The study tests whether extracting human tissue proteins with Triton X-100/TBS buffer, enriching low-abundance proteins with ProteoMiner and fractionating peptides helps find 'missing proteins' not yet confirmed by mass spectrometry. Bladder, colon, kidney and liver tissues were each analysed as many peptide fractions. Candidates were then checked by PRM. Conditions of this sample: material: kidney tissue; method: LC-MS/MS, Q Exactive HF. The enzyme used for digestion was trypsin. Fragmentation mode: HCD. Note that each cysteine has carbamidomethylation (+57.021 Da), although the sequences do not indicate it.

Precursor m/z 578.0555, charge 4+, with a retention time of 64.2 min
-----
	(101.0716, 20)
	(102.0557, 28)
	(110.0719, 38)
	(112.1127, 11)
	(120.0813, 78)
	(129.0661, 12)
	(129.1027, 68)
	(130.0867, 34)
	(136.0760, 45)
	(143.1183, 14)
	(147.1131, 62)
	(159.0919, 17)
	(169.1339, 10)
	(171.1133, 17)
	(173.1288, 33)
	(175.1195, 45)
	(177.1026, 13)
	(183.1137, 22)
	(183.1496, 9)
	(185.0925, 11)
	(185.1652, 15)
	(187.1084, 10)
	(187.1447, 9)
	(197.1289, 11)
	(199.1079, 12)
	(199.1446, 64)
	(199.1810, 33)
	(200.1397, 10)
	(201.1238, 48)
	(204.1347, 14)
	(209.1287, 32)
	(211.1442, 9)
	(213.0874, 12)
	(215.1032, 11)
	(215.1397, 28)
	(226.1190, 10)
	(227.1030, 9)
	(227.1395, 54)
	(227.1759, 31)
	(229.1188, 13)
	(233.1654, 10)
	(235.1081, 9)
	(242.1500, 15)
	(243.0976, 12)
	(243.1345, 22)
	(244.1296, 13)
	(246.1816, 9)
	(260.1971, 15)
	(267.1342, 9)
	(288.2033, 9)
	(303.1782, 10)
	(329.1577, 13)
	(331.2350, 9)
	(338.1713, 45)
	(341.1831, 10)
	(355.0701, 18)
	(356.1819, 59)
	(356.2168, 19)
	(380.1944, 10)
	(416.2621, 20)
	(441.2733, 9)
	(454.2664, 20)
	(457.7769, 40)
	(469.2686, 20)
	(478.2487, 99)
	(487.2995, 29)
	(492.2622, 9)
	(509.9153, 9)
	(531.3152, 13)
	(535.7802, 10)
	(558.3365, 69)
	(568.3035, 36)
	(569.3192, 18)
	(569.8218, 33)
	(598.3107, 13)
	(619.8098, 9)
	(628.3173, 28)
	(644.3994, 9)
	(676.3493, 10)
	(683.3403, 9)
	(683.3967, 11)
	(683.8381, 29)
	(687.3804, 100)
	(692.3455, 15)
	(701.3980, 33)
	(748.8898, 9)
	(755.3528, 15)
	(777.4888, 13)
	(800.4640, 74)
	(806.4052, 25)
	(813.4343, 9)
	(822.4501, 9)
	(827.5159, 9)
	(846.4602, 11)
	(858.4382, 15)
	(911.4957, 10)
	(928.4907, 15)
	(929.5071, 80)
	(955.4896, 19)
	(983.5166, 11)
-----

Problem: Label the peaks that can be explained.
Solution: 147.11 [y1]; 260.20 [y2]; 331.24 [y3]; 846.46 [y8]; 983.52 [y9]; 492.26 [y9++]; 535.78 [y10++]; 628.32 [y12++]; 692.35 [y13++]; 748.89 [y14++]; 806.41 [y15++]; 227.18 [b2]; 356.22 [b3]; 813.43 [b8]; 129.10 [y1-H2O]; 130.09 [y1-NH3]; 619.81 [y12-NH3++]; 683.34 [y13-H2O++]; 683.84 [y13-NH3++]; 199.18 [a2]; 101.07 [Q immonium]; 102.06 [E immonium]; 110.07 [H immonium]

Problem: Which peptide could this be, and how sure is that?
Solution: ILEVSGVDLQNASHSEAVEAIK (confident, 98%)

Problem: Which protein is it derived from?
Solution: InaD-like protein (PATJ, Q8NI35), residues 1125 to 1146.

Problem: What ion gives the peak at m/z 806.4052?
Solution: m/z 806.4052, ion y15++, the last 15 residues (DLQNASHSEAVEAIK), charge 2+.

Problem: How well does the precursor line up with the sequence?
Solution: The calculated value is m/z 578.0550, and the resulting error is +0.8 ppm.

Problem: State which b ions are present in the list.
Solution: b2, b3 and b8.